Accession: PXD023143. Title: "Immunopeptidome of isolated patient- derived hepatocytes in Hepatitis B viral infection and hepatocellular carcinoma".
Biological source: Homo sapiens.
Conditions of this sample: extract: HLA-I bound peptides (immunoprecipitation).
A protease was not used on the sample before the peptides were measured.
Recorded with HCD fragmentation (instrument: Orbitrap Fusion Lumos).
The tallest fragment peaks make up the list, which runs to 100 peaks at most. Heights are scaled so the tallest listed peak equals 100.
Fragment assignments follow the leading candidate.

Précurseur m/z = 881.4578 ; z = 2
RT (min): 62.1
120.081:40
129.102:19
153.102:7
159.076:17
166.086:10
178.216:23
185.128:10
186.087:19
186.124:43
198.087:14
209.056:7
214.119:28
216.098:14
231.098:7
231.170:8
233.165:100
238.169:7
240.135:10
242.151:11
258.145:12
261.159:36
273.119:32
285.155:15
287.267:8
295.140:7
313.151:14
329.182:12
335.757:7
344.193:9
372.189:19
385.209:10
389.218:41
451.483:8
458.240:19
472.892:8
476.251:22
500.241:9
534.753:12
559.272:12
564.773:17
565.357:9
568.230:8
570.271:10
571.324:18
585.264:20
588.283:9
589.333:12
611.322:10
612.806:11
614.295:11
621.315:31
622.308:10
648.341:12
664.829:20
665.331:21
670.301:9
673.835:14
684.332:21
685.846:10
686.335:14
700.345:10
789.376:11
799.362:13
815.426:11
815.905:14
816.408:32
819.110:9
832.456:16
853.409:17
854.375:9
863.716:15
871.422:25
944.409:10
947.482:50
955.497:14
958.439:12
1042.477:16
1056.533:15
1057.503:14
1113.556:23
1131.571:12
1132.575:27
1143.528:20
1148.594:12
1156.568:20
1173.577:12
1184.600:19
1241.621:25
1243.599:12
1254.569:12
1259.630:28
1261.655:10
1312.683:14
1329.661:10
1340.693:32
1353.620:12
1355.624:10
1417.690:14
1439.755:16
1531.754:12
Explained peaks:
immonium F 120.08
y2 231.17
a2 233.17
b2 261.16
int. SAN 273.12
int. ANV 285.16
int. PSQ-H2O 295.14
int. PSQ 313.15
int. IQS 329.18
b3-NH3 372.19
b3 389.22
b4-H2O 458.24
b4 476.25
b5-H2O 571.32
int. PSQSAN 585.26
b5 589.33
b11-H2O++ 621.32
b12-H2O++ 664.83
b12-H2O++ M+1 665.33
b12++ 673.84
b13-H2O++ 700.35
y8 815.43
b15++ 815.91
b7 832.46
b8 947.48
b10-H2O 1113.56
b10 1131.57
y11 1173.58
b11-H2O 1241.62
b11 1259.63
b13 1417.69
b14 1531.75
Proposed peptide: FIQSLKDDPSQSANVL (confident, 99%)
Mods: none | Chemical formula: C77H124N20O27 | Precursor error: +3.7 ppm | Bond coverage: 12 of 15 | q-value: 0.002 | Protein's organism: Staphylococcus aureus | Measured neutral mass: 1760.901 Da